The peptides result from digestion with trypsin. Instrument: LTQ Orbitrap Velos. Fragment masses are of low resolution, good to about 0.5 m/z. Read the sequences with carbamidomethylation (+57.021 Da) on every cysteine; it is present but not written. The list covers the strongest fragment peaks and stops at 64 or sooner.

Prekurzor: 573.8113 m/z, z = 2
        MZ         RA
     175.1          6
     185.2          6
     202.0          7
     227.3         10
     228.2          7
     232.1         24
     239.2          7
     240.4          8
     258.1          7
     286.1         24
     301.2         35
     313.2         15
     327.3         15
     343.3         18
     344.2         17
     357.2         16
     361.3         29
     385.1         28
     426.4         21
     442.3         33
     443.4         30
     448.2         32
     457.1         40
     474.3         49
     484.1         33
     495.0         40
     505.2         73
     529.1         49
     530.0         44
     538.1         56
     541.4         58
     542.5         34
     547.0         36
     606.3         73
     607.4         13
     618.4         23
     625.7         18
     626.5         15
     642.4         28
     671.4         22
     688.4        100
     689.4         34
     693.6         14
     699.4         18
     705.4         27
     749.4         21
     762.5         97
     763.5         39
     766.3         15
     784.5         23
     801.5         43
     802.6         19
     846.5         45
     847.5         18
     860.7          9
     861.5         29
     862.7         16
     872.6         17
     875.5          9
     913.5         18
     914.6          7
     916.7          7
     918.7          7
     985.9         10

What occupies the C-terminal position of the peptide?
K, lysine.

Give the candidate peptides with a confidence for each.
1) GDIVGVTGFPGK | 0.99

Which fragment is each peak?
  301.2 y3
  448.2 y4
  505.2 y5
  606.3 y6
  705.4 y7
  762.5 y8
  861.5 y9
  286.1 b3
  385.1 b4
  442.3 b5
  541.4 b6
  642.4 b7
  699.4 b8
  846.5 b9
  258.1 a3
  357.2 a4
  671.4 a8
  607.4 y6 iso1
  763.5 y8 iso1
  847.5 b9 iso1
  862.7 y9 iso1

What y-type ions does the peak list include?
y3, y4, y5, y6, y7, y8 and y9.

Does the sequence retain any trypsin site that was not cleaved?
No missed sites.